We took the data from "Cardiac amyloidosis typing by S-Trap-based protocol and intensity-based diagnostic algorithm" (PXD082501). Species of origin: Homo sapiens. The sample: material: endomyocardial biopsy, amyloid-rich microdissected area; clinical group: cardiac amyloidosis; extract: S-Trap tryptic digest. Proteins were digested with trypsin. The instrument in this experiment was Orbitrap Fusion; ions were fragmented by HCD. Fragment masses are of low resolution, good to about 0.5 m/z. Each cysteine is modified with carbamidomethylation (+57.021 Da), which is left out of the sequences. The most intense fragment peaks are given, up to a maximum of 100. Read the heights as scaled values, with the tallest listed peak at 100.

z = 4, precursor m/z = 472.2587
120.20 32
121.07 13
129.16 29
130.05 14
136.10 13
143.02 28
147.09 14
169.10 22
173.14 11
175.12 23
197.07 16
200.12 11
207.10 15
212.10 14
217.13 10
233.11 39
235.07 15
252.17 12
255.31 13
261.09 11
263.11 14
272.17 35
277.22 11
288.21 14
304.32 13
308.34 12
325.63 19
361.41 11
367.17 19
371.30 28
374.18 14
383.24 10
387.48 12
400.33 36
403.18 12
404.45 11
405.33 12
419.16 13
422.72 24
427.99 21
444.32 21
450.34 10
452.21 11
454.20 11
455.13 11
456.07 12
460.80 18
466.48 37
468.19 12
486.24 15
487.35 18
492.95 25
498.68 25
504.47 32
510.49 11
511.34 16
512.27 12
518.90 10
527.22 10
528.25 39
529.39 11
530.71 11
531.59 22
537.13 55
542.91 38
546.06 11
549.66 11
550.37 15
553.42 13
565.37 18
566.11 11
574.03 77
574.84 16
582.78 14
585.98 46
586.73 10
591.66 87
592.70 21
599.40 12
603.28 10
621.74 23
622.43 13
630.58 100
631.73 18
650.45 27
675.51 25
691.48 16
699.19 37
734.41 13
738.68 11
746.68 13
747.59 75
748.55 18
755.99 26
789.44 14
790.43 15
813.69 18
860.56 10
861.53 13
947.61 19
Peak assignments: 175.12 = y1 +R | 272.17 = y2 +P | 400.33 = y3 +K | 528.25 = y4 +Q | 675.51 = y5 +F | 789.44 = y6 +N | 860.56 = y7 +A | 947.61 = y8 +S | 574.03 = y10++ +GK[Methyl] | 630.58 = y11++ +L | 699.19 = y12++ +H | 466.48 = y12+++ | 755.99 = y13++ +N | 504.47 = y13+++ | 813.69 = y14++ +D | 542.91 = y14+++ | 591.66 = y15+++ +F | 261.09 = b2 +LF | 233.11 = a2 | 120.20 = F immonium | 529.39 = y4 M+1
What it could be:
1. LFDNHLGK[Methyl]SANFQKPR (very likely, 85%)
Mods: methylation on K8
Elemental formula: C85H132N26O23
Theoretical neutral mass: 1884.9959 Da
Mass error: +5.2 ppm
Intensity explained: 36%
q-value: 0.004
From protein: Myosin-7 (MYH7, P12883)
Location: 552-567
Protein's organism: Homo sapiens
Measured neutral mass: 1885.006 Da
Order taken from the database: G7-K8